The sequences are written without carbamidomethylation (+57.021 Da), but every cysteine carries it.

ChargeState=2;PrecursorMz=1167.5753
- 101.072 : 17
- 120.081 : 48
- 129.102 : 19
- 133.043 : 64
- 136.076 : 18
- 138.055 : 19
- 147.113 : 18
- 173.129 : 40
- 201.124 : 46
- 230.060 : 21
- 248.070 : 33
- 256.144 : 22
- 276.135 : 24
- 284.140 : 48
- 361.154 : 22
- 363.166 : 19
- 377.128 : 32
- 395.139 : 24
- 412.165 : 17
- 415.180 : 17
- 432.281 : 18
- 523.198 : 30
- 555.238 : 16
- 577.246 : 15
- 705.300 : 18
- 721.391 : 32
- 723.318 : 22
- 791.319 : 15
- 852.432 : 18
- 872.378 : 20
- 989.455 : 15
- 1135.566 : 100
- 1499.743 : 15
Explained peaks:
- 147.113: y1 +K
- 432.281: y4 +SVV
- 721.391: y7 +GTM
- 852.432: y8 +M
- 1135.566: y10 +PW
- 201.124: b2 +TV
- 361.154: b3 +C
- 723.318: b6 +SFQ
- 129.102: y1-H2O
- 577.246: b5-H2O
- 705.300: b6-H2O
- 173.129: a2
- 230.060: internal CS-H2O
- 248.070: internal CS
- 256.144: internal PW-CO
- 276.135: internal FQ
- 284.140: internal PW
- 363.166: internal SFQ
- 377.128: internal CSF-H2O
- 395.139: internal CSF
- 415.180: internal PWM
- 523.198: internal CSFQ
- 101.072: imm. Q
- 120.081: imm. F
- 133.043: imm. C(cam)
- 136.076: imm. Y
Putative IDs:
#1 TVCSFQIYTVPWMGTMSVVK: fairly high, 90%
Mods: only the fixed ones
Elemental formula: C106H164N24O29S3
Calculated monoisotopic mass: 2333.1258 Da
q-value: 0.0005
Precursor neutral mass: 2333.136 Da
Order taken from the database: T1-V2, S4-Q6, I7-V10, P11-W12, G14-M16, S17-V19

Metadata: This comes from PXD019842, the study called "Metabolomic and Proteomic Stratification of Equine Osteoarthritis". Sample from Equus caballus. The sample: material: synovial fluid; extract: native (no depletion). Protease for the digest: trypsin. MS instrument: Q Exactive.